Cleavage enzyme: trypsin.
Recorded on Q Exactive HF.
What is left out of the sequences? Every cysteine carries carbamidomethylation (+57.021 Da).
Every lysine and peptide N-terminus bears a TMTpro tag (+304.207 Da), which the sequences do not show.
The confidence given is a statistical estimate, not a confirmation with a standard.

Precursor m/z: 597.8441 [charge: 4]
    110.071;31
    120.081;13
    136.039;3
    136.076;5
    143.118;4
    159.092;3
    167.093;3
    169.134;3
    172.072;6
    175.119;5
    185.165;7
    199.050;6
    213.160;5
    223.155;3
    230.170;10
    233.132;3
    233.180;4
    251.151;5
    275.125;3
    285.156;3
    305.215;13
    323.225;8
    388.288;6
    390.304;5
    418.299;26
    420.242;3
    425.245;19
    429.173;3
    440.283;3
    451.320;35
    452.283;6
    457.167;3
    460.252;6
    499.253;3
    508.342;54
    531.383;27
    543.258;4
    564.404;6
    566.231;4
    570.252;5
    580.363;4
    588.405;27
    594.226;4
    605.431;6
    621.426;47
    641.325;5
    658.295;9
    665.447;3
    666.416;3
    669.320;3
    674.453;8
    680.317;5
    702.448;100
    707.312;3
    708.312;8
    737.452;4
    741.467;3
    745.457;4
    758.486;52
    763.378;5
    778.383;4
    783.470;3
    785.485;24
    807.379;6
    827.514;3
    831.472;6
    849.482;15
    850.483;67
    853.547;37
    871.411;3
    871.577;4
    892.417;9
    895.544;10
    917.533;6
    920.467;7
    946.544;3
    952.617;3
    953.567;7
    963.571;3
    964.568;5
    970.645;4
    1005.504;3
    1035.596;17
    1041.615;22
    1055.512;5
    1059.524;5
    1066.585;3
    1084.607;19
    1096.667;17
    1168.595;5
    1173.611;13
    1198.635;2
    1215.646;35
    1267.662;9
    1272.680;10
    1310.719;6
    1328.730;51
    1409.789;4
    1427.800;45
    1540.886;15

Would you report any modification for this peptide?
Yes. Modification list: oxidation on M5.

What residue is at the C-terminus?
Lysine (K)

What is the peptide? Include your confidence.
LLGNM(ox)IVIMMGHHLGK - 99%

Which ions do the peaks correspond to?
immonium H at 110.071; int. LGN at 285.156; intact tag at 305.215; a1 at 390.304; b1 at 418.299; y1 at 451.320; int. MMGH at 457.167; y2 at 508.342; b2 at 531.383; b3 at 588.405; y3 at 621.426; a4 at 674.453; b4 at 702.448; y4 at 758.486; b5-CH4SO at 785.485; b5-H2O at 831.472; b5 at 849.482; y5 at 895.544; y7-NH3 at 1066.585

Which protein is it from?
Globin a1 (Hbb-b1, Q62669), residues 106 to 121; the same sequence is also encoded elsewhere (other genes: 3).